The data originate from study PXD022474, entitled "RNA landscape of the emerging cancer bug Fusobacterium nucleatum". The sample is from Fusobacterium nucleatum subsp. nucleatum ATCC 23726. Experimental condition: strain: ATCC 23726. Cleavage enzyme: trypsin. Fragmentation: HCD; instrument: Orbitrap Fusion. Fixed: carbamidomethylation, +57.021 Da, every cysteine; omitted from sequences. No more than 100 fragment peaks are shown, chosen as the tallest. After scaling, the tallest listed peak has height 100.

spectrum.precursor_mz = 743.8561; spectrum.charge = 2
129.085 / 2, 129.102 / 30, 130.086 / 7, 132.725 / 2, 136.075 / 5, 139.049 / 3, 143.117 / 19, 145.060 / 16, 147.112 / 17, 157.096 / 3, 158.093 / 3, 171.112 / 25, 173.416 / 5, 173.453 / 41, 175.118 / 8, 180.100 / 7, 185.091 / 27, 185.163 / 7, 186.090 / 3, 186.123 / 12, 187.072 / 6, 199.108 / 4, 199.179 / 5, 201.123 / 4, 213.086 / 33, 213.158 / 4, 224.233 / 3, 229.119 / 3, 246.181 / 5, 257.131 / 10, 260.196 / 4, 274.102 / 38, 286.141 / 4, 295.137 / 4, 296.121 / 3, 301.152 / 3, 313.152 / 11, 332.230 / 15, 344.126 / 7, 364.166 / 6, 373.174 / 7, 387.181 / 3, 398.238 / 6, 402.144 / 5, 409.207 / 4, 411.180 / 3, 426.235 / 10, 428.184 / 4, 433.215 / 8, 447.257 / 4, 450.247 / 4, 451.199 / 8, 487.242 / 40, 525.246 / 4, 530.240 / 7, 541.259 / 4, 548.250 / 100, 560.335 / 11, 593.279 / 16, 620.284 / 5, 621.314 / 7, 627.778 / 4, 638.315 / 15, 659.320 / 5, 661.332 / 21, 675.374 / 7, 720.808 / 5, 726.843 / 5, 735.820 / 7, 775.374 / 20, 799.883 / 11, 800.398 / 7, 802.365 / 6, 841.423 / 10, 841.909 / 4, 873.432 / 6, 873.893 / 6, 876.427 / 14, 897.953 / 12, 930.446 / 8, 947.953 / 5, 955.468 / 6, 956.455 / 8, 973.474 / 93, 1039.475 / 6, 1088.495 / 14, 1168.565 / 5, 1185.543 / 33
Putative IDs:
1) GLMPDPTNLPSGCK [99%]
Precursor mass error: +1.4 ppm
Explained intensity: 59%
Backbone bonds with an ion: 11 of 13
From protein: ABC transporter, ATP-binding protein (oppD2, D5RBV0)
Position in protein: 274-287
Protein's organism: Fusobacterium nucleatum
Neutral mass: 1485.698 Da
Order taken from the database: G1-L2, G12-C13
Assignments: 129.102 [y1-H2O], 130.086 [y1-NH3], 143.117 [a2], 147.112 [y1], 157.096 [int(PS-CO)], 171.112 [b2], 185.091 [int(PS)], 199.108 [int(PT)], 213.086 [int(PD)], 295.137 [int(PTN-H2O)], 313.152 [int(PTN)], 344.126 [int(MPD)], 364.166 [y3], 402.144 [int(PSGC)], 426.235 [int(PTNL)], 451.199 [y4], 487.242 [y9++], 530.240 [y5-H2O], 548.250 [y5], 593.279 [y11++], 638.315 [int(PDPTNL)], 661.332 [y6], 775.374 [y7], 876.427 [y8], 955.468 [y9-H2O], 956.455 [y9-NH3], 973.474 [y9], 1088.495 [y10], 1185.543 [y11]
Likely interfering peptide: SGEVLM(+15.99)FENTRFEDLDGKK (3+), giving 145.060 [b2], 274.102 [b3], 332.230 [y3], 447.257 [y4], 560.335 [y5]